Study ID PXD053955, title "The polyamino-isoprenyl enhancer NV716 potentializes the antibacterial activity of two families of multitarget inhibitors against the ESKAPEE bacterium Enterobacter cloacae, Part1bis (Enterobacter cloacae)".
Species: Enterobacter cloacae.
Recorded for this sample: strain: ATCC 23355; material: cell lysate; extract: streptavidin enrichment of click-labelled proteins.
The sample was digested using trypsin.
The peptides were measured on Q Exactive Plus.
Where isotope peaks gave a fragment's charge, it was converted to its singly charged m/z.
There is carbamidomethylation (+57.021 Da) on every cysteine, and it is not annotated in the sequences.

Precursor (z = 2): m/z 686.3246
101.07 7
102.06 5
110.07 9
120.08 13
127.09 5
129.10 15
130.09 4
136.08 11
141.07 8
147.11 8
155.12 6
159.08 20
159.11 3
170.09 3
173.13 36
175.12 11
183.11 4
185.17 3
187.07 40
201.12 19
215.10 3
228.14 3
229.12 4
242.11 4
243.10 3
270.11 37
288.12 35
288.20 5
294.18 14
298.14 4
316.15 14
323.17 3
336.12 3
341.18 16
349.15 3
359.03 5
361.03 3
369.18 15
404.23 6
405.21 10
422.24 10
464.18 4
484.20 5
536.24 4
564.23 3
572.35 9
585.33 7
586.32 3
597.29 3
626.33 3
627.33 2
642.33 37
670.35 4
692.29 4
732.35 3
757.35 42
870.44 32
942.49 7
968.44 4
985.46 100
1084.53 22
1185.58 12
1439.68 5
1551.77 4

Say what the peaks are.
147.11 y1
294.18 y2
422.24 y3
642.33 y5
757.35 y6
870.44 y7
985.46 y8
1084.53 y9
1185.58 y10
187.07 b2
288.12 b3
129.10 y1-H2O
130.09 y1-NH3
404.23 y3-H2O
405.21 y3-NH3
968.44 y8-NH3
270.11 b3-H2O
369.18 b4-H2O
484.20 b5-H2O
597.29 b6-H2O
159.08 a2
173.13 int(TV-CO)
183.11 int(TV-H2O)
201.12 int(TV)
215.10 int(VD)
229.12 int(DI)
298.14 int(TVD-H2O)
316.15 int(TVD)
336.12 int(DGY)
349.15 int(GYQ)
464.18 int(DGYQ)
101.07 imm Q
102.06 imm E
120.08 imm F
136.08 imm Y

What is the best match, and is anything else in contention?
GETVDIDGYQFK
Confidence: 99%